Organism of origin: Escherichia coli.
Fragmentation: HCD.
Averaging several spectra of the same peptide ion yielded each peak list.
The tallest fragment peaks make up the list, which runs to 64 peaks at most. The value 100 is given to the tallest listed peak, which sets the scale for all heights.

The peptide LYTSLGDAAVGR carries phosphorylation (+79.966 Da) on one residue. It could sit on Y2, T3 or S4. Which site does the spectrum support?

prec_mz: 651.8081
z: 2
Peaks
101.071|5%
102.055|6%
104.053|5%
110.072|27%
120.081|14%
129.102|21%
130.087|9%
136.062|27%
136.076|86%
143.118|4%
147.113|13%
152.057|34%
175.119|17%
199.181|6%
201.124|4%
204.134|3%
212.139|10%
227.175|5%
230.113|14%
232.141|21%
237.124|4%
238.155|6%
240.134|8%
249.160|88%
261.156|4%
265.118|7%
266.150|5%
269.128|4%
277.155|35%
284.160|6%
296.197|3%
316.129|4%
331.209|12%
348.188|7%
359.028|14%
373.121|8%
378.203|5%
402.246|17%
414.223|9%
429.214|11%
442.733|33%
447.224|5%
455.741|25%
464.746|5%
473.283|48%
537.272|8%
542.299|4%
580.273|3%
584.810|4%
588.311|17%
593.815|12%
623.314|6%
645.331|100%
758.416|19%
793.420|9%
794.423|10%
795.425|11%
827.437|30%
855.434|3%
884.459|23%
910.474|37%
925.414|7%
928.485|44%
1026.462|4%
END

The signal assigned to b3 at 378.203 and y9 at 925.414 is compatible with S4 and not with T3. Placement on S4 fits b2 at 277.155, b3 at 378.203 and y9 at 925.414; placement on Y2 does not. The modification is assigned to S4: LYTS[Phospho]LGDAAVGR.

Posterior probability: 99%
Assigned peaks: 136.08 Imm-Y, 175.12 y1, 232.14 y2, 237.12 int. YT-CO, 249.16 a2, 265.12 int. YT, 277.16 b2, 331.21 y3, 378.20 b3, 402.25 y4, 414.22 y9-H3PO4 2+, 447.22 b4-H3PO4, 464.75 y10-H3PO4 2+, 473.28 y5, 588.31 y6, 645.33 y7, 758.42 y8, 827.44 y9-H3PO4, 925.41 y9, 928.49 y10-H3PO4, 1026.46 y10